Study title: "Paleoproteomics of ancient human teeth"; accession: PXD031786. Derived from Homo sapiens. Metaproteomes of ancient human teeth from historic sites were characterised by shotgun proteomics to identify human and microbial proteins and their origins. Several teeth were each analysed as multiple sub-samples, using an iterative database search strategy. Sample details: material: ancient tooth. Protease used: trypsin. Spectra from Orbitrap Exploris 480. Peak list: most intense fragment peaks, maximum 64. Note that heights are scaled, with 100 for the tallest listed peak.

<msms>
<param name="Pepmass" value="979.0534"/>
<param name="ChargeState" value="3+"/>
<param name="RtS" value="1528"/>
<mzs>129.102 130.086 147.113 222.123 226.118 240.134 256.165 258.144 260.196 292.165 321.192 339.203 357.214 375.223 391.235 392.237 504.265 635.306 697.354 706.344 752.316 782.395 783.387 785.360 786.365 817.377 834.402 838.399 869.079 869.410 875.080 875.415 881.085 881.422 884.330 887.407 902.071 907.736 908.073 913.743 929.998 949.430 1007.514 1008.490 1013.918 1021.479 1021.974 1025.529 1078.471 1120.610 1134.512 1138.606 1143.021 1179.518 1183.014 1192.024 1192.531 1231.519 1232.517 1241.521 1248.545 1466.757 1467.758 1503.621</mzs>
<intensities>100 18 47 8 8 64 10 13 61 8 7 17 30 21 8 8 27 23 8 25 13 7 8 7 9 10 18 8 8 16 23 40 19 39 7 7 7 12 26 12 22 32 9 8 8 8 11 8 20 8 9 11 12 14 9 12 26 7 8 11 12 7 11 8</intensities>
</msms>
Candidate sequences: {"EKVNELS[Phospho]KDIGS[Phospho]ES[Phospho]TEDQAMEDIK": "likely, 70%"}
Peak annotations: 147.113 = y1, 260.196 = y2, 375.223 = y3, 504.265 = y4, 635.306 = y5, 706.344 = y6, 834.402 = y7, 949.430 = y8, 1078.471 = y9, 1179.518 = y10, 258.144 = b2, 357.214 = b3, 129.102 = y1-H2O, 130.086 = y1-NH3, 817.377 = y7-NH3, 1248.545 = y11-H3PO4, 240.134 = b2-H2O, 339.203 = b3-H2O, 1025.529 = b9-H3PO4, 1138.606 = b10-H3PO4